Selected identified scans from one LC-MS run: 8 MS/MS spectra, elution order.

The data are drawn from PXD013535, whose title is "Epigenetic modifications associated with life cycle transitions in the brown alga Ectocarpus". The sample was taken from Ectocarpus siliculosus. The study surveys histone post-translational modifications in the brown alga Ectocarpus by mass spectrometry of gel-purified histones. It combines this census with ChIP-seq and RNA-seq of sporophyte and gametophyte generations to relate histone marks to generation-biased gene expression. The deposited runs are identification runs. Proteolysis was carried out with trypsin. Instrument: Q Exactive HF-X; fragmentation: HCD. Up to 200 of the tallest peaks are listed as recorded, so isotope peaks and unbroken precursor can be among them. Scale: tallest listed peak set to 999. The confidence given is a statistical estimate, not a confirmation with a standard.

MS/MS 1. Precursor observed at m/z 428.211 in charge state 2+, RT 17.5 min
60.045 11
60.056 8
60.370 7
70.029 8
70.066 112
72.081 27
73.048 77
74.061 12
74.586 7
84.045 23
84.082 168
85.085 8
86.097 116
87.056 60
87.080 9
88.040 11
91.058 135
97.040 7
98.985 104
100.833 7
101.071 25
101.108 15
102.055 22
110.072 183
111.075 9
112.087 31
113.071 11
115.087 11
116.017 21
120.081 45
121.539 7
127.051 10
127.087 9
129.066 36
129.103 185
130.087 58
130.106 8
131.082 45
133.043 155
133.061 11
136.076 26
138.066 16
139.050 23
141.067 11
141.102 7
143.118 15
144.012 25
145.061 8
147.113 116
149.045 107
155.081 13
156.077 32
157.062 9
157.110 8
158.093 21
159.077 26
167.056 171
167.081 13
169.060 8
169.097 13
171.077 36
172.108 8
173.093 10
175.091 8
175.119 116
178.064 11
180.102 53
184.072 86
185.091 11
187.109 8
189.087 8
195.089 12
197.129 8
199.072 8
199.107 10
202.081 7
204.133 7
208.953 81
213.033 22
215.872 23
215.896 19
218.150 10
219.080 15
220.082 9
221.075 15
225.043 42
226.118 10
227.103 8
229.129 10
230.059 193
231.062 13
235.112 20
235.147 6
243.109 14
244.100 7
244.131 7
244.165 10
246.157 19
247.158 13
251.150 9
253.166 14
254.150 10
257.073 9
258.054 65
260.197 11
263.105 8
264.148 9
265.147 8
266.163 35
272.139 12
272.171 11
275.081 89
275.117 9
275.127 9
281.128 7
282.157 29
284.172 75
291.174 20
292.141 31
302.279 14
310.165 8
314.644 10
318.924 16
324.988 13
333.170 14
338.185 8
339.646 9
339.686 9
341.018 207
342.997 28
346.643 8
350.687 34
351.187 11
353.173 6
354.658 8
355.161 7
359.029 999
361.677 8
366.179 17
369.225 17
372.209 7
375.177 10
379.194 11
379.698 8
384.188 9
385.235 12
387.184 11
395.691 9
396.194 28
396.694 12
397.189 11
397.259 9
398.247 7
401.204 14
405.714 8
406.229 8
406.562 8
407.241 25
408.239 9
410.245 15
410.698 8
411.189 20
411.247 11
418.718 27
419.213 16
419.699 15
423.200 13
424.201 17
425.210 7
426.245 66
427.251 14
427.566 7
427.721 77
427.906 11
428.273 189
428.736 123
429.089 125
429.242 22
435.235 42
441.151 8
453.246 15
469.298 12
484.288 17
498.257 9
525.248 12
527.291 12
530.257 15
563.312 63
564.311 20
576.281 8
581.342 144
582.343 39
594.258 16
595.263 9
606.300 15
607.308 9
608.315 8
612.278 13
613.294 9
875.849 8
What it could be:
#1 C(cam)NPSIHK (0.90)
Ion assignments: 60.045 imm. S, 70.066 imm. P, 84.082 imm. K-NH3, 85.085 imm. K-NH3 M+1, 86.097 imm. L/I, 87.056 imm. N, 101.108 imm. K, 110.072 imm. H, 111.075 imm. H M+1, 129.103 y1-H2O, 130.087 y1-NH3, 130.106 y1-H2O M+1, 133.043 a1, 147.113 y1, 257.073 b2-H2O, 258.054 b2-NH3, 266.163 y2-H2O, 275.081 b2, 284.172 y2, 291.174 y5(2+), 338.185 internal SIH, 339.686 y6-NH3(2+), 346.643 b6-NH3(2+), 397.259 y3, 419.699 precursor-NH3(2+), 435.235 internal PSIH, 441.151 b4-H2O, 484.288 y4, 581.342 y5, 582.343 y5 M+1

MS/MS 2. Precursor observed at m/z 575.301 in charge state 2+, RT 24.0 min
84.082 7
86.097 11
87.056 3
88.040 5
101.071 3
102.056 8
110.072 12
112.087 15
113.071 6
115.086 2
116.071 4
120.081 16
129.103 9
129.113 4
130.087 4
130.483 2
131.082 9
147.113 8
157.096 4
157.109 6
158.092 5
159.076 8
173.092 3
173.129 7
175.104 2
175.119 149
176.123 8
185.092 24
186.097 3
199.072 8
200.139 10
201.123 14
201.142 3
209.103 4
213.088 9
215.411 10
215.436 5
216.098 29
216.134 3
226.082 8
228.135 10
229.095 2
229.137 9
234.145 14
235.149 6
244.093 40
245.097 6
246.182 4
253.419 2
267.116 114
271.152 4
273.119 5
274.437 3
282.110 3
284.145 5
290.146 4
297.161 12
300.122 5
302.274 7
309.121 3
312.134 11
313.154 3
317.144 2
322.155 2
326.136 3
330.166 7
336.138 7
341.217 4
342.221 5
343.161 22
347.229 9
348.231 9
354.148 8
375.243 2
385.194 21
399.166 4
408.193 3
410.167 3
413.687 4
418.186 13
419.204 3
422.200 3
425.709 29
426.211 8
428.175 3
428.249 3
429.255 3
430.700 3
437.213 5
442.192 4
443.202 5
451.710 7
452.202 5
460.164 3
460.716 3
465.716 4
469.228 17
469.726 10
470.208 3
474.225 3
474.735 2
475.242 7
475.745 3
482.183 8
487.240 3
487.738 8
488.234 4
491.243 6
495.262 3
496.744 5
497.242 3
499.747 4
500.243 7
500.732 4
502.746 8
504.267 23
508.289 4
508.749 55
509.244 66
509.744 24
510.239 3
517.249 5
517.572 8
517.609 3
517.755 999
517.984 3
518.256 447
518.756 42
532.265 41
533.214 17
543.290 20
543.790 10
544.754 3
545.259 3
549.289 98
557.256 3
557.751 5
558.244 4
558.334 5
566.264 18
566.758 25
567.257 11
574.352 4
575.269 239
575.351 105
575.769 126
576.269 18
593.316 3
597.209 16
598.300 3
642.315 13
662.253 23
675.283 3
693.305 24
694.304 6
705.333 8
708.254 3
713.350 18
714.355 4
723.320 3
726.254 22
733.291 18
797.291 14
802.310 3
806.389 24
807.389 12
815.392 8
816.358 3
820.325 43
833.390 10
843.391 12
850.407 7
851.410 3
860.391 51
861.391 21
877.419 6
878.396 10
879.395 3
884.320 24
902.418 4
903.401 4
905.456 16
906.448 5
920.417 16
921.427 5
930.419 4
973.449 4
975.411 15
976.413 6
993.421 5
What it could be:
#1 SLVHAGLC(cam)HR (0.90)
Ion assignments: 86.097 imm. L/I, 110.072 imm. H, 112.087 imm. R-NH3, 129.113 imm. R, 157.109 y1-H2O, 158.092 y1-NH3, 173.129 a2, 175.119 y1, 176.123 y1 M+1, 201.123 b2, 425.709 y7(2+), 426.211 y7(2+) M+1, 475.242 y8(2+), 475.745 y8(2+) M+1, 508.289 b5, 642.315 y5, 713.350 y6, 714.355 y6 M+1, 833.390 y7-NH3, 850.407 y7, 851.410 y7 M+1

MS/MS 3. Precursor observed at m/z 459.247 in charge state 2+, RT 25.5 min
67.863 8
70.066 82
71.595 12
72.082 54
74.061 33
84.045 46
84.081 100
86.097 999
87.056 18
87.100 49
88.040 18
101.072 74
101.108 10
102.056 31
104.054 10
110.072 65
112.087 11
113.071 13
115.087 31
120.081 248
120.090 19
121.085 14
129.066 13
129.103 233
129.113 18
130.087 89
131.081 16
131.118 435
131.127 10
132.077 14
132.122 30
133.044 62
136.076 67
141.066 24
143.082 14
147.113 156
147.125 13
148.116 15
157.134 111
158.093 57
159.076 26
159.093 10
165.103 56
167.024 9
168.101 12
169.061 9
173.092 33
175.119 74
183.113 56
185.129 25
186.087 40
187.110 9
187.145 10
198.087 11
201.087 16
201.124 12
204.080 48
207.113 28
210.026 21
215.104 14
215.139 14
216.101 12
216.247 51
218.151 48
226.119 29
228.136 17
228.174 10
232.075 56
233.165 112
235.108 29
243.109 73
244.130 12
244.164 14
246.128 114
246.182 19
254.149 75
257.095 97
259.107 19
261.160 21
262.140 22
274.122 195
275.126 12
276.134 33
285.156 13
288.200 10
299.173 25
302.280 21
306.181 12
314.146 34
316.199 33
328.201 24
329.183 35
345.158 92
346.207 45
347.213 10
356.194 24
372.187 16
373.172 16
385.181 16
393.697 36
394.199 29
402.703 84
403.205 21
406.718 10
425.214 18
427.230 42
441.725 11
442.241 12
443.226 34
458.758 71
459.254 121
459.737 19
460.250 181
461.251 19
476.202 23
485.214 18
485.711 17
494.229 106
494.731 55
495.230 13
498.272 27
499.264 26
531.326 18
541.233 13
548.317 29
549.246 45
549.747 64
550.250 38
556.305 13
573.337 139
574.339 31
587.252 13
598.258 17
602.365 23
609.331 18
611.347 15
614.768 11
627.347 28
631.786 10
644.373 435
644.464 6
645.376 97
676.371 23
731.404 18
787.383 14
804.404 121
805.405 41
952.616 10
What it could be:
#1 LC(cam)AINQAK (0.99)
Ion assignments: 84.045 imm. Q-NH3, 84.081 imm. K-NH3, 86.097 imm. L/I, 87.056 imm. N, 87.100 imm. L/I M+1, 101.072 imm. Q, 101.108 imm. K, 129.103 y1-H2O, 130.087 y1-NH3, 133.044 imm. C(cam), 147.113 y1, 148.116 y1 M+1, 157.134 internal AI-CO, 185.129 internal AI, 201.124 y2-NH3, 204.080 internal C(cam)A-CO, 218.151 y2, 228.136 internal IN, 232.075 internal C(cam)A, 243.109 internal NQ, 246.128 a2, 274.122 b2, 275.126 b2 M+1, 299.173 internal AIN, 314.146 internal NQA, 328.201 y3-H2O, 329.183 y3-NH3, 345.158 b3, 346.207 y3, 347.213 y3 M+1, 356.194 internal INQ, 402.703 y7(2+), 403.205 y7(2+) M+1, 427.230 internal AINQ, 442.241 y4-H2O, 443.226 y4-NH3, 556.305 y5-NH3, 573.337 y5, 574.339 y5 M+1, 627.347 y6-NH3, 644.373 y6, 645.376 y6 M+1, 787.383 y7-NH3, 804.404 y7, 805.405 y7 M+1

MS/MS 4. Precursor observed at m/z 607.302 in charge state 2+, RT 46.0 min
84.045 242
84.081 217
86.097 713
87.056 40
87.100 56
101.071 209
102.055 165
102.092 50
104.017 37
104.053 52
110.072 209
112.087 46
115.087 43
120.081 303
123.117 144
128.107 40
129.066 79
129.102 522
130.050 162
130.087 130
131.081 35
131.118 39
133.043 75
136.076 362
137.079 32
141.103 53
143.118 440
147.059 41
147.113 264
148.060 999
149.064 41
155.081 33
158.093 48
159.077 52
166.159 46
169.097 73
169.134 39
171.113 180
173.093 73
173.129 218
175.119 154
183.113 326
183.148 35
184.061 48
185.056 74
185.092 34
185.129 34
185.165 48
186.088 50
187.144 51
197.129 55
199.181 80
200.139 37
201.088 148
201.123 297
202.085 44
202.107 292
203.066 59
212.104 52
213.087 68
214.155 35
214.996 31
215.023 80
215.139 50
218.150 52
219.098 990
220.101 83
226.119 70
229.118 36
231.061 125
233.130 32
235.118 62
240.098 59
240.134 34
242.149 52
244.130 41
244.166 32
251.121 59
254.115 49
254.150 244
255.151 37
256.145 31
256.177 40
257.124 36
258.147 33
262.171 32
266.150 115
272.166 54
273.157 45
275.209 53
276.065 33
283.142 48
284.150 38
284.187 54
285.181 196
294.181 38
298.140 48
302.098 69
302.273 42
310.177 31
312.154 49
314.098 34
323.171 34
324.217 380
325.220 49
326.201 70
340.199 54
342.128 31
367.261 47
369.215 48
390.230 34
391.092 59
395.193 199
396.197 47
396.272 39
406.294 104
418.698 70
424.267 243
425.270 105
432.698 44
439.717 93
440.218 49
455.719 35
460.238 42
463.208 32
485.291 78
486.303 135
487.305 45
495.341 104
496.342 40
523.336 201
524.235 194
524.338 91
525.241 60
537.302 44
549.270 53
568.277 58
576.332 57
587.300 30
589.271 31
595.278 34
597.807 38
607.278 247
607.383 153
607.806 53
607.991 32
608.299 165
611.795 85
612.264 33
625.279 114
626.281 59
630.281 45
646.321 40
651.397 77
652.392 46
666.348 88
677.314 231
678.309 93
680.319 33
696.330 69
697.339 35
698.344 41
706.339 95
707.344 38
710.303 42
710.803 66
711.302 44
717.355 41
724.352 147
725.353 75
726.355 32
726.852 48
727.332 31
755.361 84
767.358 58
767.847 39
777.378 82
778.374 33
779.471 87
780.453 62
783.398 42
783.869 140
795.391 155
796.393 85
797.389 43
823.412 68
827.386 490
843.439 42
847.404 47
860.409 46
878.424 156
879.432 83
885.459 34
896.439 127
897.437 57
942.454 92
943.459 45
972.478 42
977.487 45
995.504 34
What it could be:
#1 VTAPPAEETVAE (0.99)
Ion assignments: 84.045 imm. E-H2O, 102.055 imm. E, 130.050 y1-H2O, 148.060 y1, 149.064 y1 M+1, 173.129 a2, 183.113 b2-H2O, 201.088 y2-H2O, 201.123 b2, 219.098 y2, 220.101 y2 M+1, 244.166 a3, 254.150 b3-H2O, 255.151 b3-H2O M+1, 266.150 internal APP, 298.140 internal PAE, 369.215 b4, 395.193 internal PPAE, 396.197 internal PPAE M+1, 524.235 internal PPAEE, 525.241 internal PPAEE M+1, 537.302 b6, 666.348 b7, 777.378 b8-H2O, 778.374 b8-H2O M+1, 795.391 b8, 796.393 b8 M+1, 797.389 b8 M+2, 827.386 y8-H2O, 878.424 b9-H2O, 879.432 b9-H2O M+1, 896.439 b9, 897.437 b9 M+1, 942.454 y9, 943.459 y9 M+1, 977.487 b10-H2O, 995.504 b10

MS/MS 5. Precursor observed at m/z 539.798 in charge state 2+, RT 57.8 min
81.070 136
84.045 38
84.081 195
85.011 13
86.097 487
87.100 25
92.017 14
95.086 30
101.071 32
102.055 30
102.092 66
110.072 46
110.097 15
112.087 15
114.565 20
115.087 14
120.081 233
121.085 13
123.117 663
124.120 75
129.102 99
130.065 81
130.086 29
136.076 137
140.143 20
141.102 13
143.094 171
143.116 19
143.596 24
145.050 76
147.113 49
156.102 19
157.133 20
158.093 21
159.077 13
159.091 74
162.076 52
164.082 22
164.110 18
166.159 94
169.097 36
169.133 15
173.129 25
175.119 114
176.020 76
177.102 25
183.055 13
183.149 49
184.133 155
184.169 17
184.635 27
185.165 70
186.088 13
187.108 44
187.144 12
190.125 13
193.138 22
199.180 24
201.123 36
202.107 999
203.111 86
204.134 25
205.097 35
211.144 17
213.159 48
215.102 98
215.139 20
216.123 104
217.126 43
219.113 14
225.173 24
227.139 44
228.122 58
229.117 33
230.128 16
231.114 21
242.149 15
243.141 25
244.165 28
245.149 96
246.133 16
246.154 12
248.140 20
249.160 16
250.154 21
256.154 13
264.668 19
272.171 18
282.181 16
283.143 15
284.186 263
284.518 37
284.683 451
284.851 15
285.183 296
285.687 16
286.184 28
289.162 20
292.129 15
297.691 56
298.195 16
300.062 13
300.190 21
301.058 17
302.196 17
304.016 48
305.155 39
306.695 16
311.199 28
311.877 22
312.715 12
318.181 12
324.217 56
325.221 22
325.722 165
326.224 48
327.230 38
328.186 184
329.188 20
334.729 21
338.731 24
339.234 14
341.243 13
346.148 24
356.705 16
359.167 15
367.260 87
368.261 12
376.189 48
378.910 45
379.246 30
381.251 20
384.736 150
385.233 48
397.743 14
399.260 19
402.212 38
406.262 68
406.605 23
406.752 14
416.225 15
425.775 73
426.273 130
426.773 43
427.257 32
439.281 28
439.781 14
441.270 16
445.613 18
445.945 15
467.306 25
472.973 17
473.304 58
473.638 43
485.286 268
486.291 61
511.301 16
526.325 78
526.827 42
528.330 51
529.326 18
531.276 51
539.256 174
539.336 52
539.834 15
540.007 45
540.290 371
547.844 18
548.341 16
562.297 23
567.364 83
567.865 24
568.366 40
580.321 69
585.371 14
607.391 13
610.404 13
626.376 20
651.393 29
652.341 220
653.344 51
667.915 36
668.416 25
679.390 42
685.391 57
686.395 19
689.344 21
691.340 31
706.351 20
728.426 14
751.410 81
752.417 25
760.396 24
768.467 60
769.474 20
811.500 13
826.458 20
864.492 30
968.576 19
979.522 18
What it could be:
#1 VDLVLYSGGR (0.99)
Ion assignments: 86.097 imm. L/I, 87.100 imm. L/I M+1, 112.087 imm. R-NH3, 136.076 imm. Y, 158.093 y1-NH3, 175.119 y1, 187.108 a2, 215.102 b2, 289.162 y3, 300.190 a3, 328.186 b3, 329.188 b3 M+1, 359.167 y4-NH3, 376.189 y4, 399.260 a4, 427.257 b4, 531.276 precursor-NH3(2+), 652.341 y6, 653.344 y6 M+1, 685.391 b6-H2O, 686.395 b6-H2O M+1, 751.410 y7, 752.417 y7 M+1, 864.492 y8, 979.522 y9

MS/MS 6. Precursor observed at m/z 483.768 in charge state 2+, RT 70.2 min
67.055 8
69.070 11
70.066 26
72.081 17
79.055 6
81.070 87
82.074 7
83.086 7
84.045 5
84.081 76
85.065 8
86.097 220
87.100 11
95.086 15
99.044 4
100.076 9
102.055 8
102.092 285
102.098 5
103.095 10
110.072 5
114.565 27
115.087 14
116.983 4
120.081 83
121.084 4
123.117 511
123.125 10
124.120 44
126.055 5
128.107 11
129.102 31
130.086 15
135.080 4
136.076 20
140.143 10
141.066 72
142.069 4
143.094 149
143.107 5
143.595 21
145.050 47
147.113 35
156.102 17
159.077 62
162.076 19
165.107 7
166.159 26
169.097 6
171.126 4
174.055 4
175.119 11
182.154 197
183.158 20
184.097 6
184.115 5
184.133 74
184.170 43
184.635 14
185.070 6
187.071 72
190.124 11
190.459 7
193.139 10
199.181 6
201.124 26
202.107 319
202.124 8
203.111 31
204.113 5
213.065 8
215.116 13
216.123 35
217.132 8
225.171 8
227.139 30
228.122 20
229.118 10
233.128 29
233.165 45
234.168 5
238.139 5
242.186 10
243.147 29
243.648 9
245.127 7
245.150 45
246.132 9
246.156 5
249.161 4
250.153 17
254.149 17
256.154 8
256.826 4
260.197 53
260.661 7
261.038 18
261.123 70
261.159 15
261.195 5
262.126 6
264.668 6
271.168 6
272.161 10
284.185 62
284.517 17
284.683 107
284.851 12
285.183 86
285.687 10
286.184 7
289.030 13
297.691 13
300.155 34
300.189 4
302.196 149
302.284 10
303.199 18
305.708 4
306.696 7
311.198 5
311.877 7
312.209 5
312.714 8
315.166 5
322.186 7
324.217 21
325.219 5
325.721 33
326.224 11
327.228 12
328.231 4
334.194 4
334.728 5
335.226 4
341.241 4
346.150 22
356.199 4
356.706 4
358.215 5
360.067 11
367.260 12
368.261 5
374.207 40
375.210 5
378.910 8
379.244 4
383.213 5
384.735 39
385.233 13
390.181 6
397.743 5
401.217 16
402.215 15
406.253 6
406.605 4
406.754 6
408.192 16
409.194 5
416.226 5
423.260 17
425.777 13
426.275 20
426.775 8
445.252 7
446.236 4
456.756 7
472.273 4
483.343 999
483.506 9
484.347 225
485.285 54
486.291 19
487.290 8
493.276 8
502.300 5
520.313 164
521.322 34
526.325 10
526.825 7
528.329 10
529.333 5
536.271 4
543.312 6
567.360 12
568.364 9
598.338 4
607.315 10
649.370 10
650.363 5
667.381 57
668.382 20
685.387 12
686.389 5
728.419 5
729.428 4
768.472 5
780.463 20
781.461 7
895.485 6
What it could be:
#1 ADLFPYLK (0.99)
Ion assignments: 70.066 imm. P, 84.081 imm. K-NH3, 86.097 imm. L/I, 87.100 imm. L/I M+1, 120.081 imm. F, 121.084 imm. F M+1, 129.102 y1-H2O, 130.086 y1-NH3, 136.076 imm. Y, 147.113 y1, 159.077 a2, 187.071 b2, 242.186 y2-H2O, 260.197 y2, 260.661 y4(2+), 272.161 a3, 300.155 b3, 334.194 y5(2+), 358.215 internal LFP, 374.207 internal PYL, 375.210 internal PYL M+1, 408.192 internal FPY, 409.194 internal FPY M+1, 423.260 y3, 502.300 y4-H2O, 520.313 y4, 667.381 y5, 668.382 y5 M+1, 780.463 y6, 781.461 y6 M+1, 895.485 y7

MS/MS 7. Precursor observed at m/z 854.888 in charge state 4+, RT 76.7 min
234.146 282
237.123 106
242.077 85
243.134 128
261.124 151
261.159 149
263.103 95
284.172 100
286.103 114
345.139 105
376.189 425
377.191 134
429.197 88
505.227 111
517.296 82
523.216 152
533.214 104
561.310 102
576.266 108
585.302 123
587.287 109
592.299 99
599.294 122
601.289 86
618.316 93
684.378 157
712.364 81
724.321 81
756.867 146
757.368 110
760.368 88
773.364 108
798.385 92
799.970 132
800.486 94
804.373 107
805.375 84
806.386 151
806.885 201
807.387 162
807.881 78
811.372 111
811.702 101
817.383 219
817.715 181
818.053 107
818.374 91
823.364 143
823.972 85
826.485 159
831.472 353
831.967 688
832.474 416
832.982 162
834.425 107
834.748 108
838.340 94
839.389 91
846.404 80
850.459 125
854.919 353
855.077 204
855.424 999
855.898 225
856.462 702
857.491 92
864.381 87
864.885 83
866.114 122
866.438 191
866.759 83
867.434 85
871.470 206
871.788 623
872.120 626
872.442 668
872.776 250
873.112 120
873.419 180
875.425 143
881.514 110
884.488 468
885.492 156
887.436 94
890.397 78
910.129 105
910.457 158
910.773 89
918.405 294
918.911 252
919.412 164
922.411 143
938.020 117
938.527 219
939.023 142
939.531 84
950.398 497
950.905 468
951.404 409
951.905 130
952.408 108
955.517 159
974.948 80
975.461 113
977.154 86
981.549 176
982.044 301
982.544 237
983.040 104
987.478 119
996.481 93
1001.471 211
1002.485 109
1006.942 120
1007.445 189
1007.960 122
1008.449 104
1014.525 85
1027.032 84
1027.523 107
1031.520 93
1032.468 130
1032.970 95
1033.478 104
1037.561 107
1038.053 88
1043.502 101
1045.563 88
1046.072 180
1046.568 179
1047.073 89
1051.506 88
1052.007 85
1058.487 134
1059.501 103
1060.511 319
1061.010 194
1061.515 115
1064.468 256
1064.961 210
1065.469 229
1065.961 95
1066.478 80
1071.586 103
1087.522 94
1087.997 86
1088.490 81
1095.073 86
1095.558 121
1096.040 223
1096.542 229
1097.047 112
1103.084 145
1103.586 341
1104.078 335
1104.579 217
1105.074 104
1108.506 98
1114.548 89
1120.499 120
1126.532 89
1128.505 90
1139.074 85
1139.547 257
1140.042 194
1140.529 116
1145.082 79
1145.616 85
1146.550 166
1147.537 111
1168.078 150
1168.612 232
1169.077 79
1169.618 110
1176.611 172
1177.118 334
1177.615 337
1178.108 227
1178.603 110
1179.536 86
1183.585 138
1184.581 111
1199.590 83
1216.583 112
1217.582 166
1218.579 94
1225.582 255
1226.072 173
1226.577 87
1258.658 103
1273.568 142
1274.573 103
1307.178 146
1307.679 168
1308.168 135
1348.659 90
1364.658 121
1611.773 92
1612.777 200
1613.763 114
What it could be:
#1 GMPTSLWVSTTQDLGDDM(ox)TANLRADM(ox)DIDSK (0.90)
Ion assignments: 234.146 y2, 587.287 b6, 724.321 y6, 773.364 b7, 864.381 y15(2+), 864.885 y15(2+) M+1, 872.442 b8, 918.405 y17-CH4SO(2+), 918.911 y17-CH4SO(2+) M+1, 919.412 y17-CH4SO(2+) M+2, 950.398 y17(2+), 950.905 y17(2+) M+1, 951.404 y17(2+) M+2, 951.905 y17(2+) M+3, 974.948 y18-CH4SO(2+), 1002.485 y9-CH4SO, 1006.942 y18(2+), 1007.445 y18(2+) M+1, 1032.468 y19-CH4SO(2+), 1032.970 y19-CH4SO(2+) M+1, 1033.478 y19-CH4SO(2+) M+2, 1060.511 b10, 1061.515 b10 M+1, 1064.468 y19(2+), 1064.961 y19(2+) M+1, 1065.469 y19(2+) M+2, 1065.961 y19(2+) M+3, 1120.499 y30(3+), 1128.505 y20(2+), 1364.658 y12

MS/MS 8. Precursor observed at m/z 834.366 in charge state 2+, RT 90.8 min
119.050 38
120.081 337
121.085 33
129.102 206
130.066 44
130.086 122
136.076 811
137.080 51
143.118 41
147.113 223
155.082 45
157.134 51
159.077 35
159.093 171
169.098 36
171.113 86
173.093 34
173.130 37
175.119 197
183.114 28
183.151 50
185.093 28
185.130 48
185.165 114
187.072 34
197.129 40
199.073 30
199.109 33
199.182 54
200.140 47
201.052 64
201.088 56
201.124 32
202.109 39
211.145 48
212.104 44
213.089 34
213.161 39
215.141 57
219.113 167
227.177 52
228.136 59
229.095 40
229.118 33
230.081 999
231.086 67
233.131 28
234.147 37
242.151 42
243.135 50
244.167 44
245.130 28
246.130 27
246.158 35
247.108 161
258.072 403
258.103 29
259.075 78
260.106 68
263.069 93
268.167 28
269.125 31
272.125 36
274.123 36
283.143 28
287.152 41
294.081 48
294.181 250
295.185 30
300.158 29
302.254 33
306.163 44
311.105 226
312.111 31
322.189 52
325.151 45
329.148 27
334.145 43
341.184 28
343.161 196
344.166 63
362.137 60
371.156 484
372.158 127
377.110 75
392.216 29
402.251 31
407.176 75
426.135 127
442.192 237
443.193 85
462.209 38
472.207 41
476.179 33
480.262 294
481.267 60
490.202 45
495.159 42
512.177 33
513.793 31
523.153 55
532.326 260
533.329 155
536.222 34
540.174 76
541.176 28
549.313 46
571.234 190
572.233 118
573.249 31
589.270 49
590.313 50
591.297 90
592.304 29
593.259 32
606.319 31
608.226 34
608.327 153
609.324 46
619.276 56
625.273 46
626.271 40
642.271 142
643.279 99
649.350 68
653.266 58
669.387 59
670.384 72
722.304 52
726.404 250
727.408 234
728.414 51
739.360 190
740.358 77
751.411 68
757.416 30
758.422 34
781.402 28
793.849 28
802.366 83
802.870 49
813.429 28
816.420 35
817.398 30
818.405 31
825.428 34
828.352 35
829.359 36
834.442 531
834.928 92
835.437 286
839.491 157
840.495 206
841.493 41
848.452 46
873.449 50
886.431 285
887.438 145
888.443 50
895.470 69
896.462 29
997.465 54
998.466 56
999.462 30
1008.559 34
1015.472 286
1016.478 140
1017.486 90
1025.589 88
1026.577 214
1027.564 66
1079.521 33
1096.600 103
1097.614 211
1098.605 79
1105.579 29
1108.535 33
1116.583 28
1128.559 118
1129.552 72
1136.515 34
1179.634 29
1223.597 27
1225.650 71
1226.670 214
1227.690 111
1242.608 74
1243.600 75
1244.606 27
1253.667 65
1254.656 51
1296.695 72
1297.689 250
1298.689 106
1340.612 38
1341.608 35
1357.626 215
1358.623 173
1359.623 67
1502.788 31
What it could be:
#1 YM(ox)DNLEFMQWFK (0.99)
Ion assignments: 120.081 imm. F, 121.085 imm. F M+1, 129.102 y1-H2O, 130.086 y1-NH3, 136.076 imm. Y, 137.080 imm. Y M+1, 147.113 y1, 159.093 imm. W, 247.108 b2-CH4SO, 294.181 y2, 295.185 y2 M+1, 311.105 b2, 312.111 b2 M+1, 343.161 internal DNL, 344.166 internal DNL M+1, 362.137 b3-CH4SO, 377.110 internal M(ox)DN, 407.176 internal FMQ, 426.135 b3, 472.207 internal DNLE, 476.179 b4-CH4SO, 480.262 y3, 481.267 y3 M+1, 523.153 b4-NH3, 536.222 internal EFMQ, 540.174 b4, 541.176 b4 M+1, 590.313 y4-H2O, 591.297 y4-NH3, 592.304 y4-NH3 M+1, 593.259 internal FMQW, 608.327 y4, 653.266 b5, 739.360 y5, 740.358 y5 M+1, 802.366 precursor-CH4SO(2+), 802.870 precursor-CH4SO(2+) M+1, 886.431 y6, 887.438 y6 M+1, 888.443 y6 M+2, 997.465 y7-H2O, 998.466 y7-H2O M+1, 999.462 y7-H2O M+2, 1015.472 y7, 1016.478 y7 M+1, 1017.486 y7 M+2, 1128.559 y8, 1242.608 y9, 1340.612 y10-NH3, 1341.608 y10-NH3 M+1, 1357.626 y10, 1358.623 y10 M+1, 1359.623 y10 M+2